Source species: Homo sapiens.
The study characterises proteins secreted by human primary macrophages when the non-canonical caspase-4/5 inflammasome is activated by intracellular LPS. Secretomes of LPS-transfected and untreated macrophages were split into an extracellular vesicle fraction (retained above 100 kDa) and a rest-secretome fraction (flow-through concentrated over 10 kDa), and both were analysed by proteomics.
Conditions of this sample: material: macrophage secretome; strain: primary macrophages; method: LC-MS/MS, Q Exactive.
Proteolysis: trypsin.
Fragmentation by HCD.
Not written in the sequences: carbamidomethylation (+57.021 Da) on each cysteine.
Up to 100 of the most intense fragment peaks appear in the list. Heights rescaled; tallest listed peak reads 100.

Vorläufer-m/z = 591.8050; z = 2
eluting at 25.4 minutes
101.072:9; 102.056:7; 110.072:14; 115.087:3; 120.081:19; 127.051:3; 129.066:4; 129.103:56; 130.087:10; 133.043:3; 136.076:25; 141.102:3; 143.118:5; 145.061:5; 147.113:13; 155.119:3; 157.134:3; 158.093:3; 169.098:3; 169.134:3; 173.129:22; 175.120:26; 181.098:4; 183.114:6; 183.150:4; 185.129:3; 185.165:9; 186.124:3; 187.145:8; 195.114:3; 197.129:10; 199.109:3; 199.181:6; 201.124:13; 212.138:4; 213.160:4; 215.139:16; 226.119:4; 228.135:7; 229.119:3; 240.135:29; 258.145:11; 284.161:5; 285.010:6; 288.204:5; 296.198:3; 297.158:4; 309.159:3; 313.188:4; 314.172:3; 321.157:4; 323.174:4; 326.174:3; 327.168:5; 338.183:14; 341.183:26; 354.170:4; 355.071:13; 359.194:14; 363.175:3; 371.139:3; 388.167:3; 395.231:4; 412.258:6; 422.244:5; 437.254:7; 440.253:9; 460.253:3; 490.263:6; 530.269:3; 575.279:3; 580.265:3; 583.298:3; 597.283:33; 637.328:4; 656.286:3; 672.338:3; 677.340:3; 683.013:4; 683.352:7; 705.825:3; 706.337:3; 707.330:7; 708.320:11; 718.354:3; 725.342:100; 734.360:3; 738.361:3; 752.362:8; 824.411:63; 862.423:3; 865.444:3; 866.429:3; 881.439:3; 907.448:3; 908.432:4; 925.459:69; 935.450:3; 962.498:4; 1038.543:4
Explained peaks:
175.120 y1
338.183 y2
437.254 y3
597.283 y4
725.342 y5
363.175 y5²⁺
824.411 y6
925.459 y7
1038.543 y8
145.061 b2
258.145 b3
359.194 b4
158.093 y1-NH3
321.157 y2-NH3
708.320 y5-NH3
907.448 y7-H2O
908.432 y7-NH3
127.051 b2-H2O
240.135 b3-H2O
341.183 b4-H2O
440.253 b5-H2O
173.129 internal SL-CO
183.114 internal SL-H2O
187.145 internal LT-CO
197.129 internal LT-H2O
201.124 internal SL
215.139 internal LT
228.135 internal VQ
388.167 internal VQC
101.072 imm Q
133.043 imm C(cam)
136.076 imm Y
Leading candidate: GSLTVQCVYR
How sure: 99%
Mods: only the fixed ones
Calculated mass: 1181.5863 Da
Error: +7.7 ppm
Explained intensity: 60%
Cleavages seen: 8 of 9
Source protein: CMRF35-like molecule 1 (CD300LF, Q8TDQ1)
Precursor neutral mass: 1181.595 Da